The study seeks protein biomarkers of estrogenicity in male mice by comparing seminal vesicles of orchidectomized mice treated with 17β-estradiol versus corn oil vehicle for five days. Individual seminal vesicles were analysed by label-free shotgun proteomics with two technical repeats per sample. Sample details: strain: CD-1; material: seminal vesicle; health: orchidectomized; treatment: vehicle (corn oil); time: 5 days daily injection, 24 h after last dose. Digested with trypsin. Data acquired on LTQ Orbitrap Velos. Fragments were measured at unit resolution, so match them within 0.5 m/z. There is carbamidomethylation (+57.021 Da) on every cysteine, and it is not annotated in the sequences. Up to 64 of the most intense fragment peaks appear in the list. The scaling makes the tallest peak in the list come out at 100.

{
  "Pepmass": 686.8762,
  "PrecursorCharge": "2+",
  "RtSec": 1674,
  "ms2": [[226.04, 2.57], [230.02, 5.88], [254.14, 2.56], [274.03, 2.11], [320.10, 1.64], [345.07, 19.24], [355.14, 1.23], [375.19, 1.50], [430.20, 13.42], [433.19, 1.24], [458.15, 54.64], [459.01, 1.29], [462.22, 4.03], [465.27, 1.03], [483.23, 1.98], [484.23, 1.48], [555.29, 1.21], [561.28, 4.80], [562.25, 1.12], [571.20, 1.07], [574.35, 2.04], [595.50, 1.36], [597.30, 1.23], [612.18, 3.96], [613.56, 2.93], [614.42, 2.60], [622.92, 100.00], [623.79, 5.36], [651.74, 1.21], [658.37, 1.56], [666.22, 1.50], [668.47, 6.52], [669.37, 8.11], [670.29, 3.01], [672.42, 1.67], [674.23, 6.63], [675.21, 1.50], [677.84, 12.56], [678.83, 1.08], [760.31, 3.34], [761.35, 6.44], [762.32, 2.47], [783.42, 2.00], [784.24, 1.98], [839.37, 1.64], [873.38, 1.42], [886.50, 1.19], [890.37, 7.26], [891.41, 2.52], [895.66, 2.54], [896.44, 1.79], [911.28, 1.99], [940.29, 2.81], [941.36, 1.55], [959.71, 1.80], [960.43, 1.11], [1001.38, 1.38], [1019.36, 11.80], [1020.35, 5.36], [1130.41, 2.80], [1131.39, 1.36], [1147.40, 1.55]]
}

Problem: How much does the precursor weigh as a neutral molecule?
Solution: Result 1371.738 Da; calc: (m/z − 1.00728) × 2.

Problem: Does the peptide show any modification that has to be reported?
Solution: Nope.

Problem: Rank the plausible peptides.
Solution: GAPKEESIVSSLR
Match probability: 0.99

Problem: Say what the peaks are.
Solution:
622.92  y11^2
677.84  precursor-H2O^2
1019.36  y9
890.37  y8
674.23  y6
761.35  y7
1020.35  y9 M+1
561.28  y5
462.22  y4
612.18  b6
226.04  b3
891.41  y8 M+1
762.32  y7 M+1
574.35  y10^2
675.21  y6 M+1
562.25  y5 M+1